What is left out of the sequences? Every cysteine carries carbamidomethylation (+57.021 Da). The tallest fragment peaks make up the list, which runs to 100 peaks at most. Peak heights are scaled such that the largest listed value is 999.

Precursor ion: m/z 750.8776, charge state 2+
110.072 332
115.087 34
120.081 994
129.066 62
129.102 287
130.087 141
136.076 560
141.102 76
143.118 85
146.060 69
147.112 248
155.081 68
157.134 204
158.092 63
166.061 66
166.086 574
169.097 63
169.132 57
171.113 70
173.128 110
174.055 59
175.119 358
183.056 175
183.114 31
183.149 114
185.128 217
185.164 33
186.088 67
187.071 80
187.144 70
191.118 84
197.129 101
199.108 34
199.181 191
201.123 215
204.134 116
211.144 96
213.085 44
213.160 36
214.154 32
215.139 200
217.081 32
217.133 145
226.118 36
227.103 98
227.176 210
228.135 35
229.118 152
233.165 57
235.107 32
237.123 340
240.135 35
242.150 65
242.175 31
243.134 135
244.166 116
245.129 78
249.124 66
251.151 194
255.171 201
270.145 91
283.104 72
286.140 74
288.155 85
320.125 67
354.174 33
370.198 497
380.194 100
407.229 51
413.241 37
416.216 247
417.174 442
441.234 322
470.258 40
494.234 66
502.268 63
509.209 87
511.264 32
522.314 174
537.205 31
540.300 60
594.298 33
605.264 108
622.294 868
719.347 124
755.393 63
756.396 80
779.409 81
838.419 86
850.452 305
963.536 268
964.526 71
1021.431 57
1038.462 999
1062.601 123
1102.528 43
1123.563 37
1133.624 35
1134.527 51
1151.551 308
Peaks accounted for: y1 +F = 166.086; y2 +A = 237.123; b2 +IH = 251.151; b3 +E = 380.194; b4 +N = 494.234; b5 +Q = 622.294; b6 +P = 719.347; b9 +FGD = 1038.462; b10 +I = 1151.551; b5-NH3 = 605.264; b9-NH3 = 1021.431; b10-NH3 = 1134.527; a5 = 594.298; GDI internal = 286.140; FGD internal = 320.125; DILA internal = 413.241; PFGD internal = 417.174; HENQ internal = 509.209; imm(H) = 110.072; imm(F) = 120.081
Putative IDs:
* IHENQPFGDILAF, very high, 99%
Mods: none; Formula: C70H101N17O20; Theoretical neutral mass: 1499.7409 Da; Share of listed intensity explained: 39%; Observed mass: 1499.741 Da; Specificity: one end was not made by the enzyme; Order taken from the database: I1-H2, F7-D9

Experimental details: Species listed for the study: Spodoptera frugiperda and Trichoplusia ni. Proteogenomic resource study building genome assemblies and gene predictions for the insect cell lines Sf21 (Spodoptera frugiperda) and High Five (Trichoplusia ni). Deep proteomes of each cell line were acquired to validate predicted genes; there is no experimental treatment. Cell pellets lysed by sonication in RapiGest, reduced/alkylated, TCA precipitated, LysC/trypsin digested, HLB desalted, offline high-pH RP fractionation into 10 pooled fractions; nanoLC-MS/MS DDA HCD on Orbitrap Fusion Lumos. Sample details: strain: Sf21; material: cells; extract: tryptic peptides, high pH reversed-phase prefractionated; method: MaxQuant Andromeda peak list, HCD FTMS. Cleavage enzyme: trypsin. Charge deconvolution was applied to those fragments whose charge was readable.